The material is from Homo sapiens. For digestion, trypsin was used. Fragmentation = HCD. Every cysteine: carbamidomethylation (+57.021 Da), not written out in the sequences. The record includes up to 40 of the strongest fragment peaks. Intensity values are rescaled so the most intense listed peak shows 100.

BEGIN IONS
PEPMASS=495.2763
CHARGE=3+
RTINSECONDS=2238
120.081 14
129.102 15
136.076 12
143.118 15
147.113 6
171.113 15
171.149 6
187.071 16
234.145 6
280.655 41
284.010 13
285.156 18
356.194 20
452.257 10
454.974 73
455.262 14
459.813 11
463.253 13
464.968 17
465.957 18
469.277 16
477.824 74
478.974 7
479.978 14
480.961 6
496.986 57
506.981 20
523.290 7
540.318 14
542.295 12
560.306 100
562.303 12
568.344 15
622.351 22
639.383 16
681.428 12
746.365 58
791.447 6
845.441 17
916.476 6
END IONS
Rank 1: VAVNALAVGEPGTASK
Estimated probability: 99%
PTMs: none | Chemical formula: C64H110N18O22 | Matched intensity: 50% | Bond coverage: 9 of 15 | Order not fixed by the main ion series: V1-A2, V3-A5, G9-E10, G12-A14
Peak annotations: 147.113 [y1]; 234.145 [y2]; 463.253 [y5]; 560.306 [y6]; 280.655 [y6++]; 746.365 [y8]; 845.441 [y9]; 916.476 [y10]; 171.113 [b2]; 455.262 [b5]; 568.344 [b6]; 639.383 [b7]; 129.102 [y1-H2O]; 542.295 [y6-H2O]; 622.351 [b7-NH3]; 143.118 [a2]; 187.071 [GE internal]; 285.156 [AVN internal]; 356.194 [AVNA internal]